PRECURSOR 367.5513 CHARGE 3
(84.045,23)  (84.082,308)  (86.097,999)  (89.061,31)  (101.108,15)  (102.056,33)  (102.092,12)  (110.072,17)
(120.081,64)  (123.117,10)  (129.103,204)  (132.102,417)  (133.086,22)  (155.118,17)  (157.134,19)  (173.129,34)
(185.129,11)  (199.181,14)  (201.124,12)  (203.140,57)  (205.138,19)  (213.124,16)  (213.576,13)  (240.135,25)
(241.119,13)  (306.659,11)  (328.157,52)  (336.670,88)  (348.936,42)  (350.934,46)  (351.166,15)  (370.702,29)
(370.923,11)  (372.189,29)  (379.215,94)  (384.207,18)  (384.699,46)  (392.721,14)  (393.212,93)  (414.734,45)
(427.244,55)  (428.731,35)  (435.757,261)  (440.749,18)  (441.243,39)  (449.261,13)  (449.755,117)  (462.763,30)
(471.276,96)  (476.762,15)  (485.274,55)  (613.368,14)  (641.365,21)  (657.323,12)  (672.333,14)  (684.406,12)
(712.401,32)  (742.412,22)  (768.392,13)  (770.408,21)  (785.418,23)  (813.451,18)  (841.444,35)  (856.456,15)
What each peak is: {"84.05": "Imm-E-H2O", "84.08": "Imm-K-NH3", "86.10": "Imm-L/I", "101.11": "a1", "102.06": "Imm-E", "132.10": "y1", "185.13": "y2-H2O", "203.14": "y2", "240.14": "b2-H2O", "241.12": "b2-NH3", "328.16": "b5-NH3²⁺", "336.67": "b5²⁺", "384.21": "b6-H2O²⁺", "384.70": "b6-NH3²⁺", "393.21": "b6²⁺", "440.75": "b7-H2O²⁺", "441.24": "b7-NH3²⁺", "449.76": "b7²⁺", "476.76": "b8-NH3²⁺", "485.27": "b8²⁺", "672.33": "b5", "768.39": "b6-NH3", "785.42": "b6"}
Rank 1: KEEERLIAL
Match confidence: high
Other possibilities: none
Modified residues: none
Precursor error: +7.6 ppm
Bonds covered: 4 of 8
Residues whose order the peaks leave open: K1-R5

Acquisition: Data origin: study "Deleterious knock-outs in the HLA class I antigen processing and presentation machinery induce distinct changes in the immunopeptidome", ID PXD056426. The sample derives from Homo sapiens. The sample: strain: HAP1; material: cultured cells; extract: HLA class I immunopeptides (W6/32 immunoprecipitation). Enzyme field: none; sample not digested. Spectra were acquired by HCD fragmentation; the instrument was Q Exactive HF.